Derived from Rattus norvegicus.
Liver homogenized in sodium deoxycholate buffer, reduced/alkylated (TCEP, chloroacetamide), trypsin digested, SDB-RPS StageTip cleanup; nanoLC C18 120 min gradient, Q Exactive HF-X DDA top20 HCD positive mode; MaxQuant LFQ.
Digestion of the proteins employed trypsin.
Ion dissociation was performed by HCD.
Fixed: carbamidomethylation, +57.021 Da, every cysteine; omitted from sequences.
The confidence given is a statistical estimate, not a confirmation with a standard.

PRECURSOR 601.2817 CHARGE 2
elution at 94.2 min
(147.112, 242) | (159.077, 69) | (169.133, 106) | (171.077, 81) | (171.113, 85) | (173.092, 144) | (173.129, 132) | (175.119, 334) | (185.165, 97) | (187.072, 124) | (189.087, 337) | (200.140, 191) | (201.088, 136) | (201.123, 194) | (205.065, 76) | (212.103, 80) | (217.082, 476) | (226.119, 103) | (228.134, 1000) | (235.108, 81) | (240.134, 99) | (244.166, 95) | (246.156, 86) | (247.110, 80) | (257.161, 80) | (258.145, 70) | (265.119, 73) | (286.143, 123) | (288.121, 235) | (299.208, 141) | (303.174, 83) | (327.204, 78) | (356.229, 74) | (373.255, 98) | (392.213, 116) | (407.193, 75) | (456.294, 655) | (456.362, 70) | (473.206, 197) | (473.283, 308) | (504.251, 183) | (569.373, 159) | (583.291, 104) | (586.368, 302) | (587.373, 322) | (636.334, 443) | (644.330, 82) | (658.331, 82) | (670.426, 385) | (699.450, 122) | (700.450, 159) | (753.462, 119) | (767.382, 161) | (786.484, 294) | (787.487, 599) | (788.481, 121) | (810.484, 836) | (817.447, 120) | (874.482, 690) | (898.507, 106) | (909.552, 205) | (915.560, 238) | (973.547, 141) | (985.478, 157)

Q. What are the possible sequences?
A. SEAFMPFSTGK
Probability: 0.99
Competing matches: nothing close

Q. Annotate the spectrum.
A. 147.112 is y(1) | 392.213 is y(4) | 636.334 is y(6) | 985.478 is y(9) | 217.082 is b(2) | 288.121 is b(3) | 189.087 is a(2)